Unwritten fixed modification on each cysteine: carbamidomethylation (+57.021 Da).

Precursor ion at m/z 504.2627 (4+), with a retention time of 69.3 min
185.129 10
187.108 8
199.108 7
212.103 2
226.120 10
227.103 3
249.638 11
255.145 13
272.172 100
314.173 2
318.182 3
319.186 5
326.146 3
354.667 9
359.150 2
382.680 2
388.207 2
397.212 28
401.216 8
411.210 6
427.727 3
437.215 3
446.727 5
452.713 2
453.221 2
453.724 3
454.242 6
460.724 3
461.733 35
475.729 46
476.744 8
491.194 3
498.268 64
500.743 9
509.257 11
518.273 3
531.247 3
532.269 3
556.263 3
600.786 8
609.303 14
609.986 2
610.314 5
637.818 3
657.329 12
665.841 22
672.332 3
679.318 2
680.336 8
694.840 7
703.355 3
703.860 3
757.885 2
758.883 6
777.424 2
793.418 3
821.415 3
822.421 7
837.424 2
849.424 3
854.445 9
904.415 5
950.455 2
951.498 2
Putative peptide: SVLAELGLELPGGNKPEPR, carrying a calcium ion in place of two protons (+37.947 Da) at an undetermined site
Chance of being right: 90%
Next best: none found
Neutral mass: 2013.022 Da
Assigned peaks: internal LA 185.129, b2 187.108, internal PE-CO 199.108, internal PGG 212.103, internal PE 227.103, y4++ 249.638, y2-NH3 255.145, y2 272.172, internal PGGN 326.146, internal ELPG 397.212, y3 401.216, y8++ 427.727, internal PGGNK 454.242, y4 498.268, y17+++ 609.986, b15++ 758.883, a8 793.418, b8 821.415, y15++ 822.421, y8-NH3 837.424, y16-NH3++ 849.424, y8 854.445, b9 950.455, y9 951.498

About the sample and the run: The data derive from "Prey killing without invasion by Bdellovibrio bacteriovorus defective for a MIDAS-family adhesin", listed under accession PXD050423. Sample details: organism: Escherichia coli prey with Bdellovibrio bacteriovorus predator; strain: B. bacteriovorus HD100 Δbd0875 on E. coli S17-1; material: empty bdelloplasts enriched by Percoll gradient; genotype: predator deletion of bd0875 (MIDAS adhesin). Digested with trypsin. Data were collected with HCD fragmentation on Q Exactive.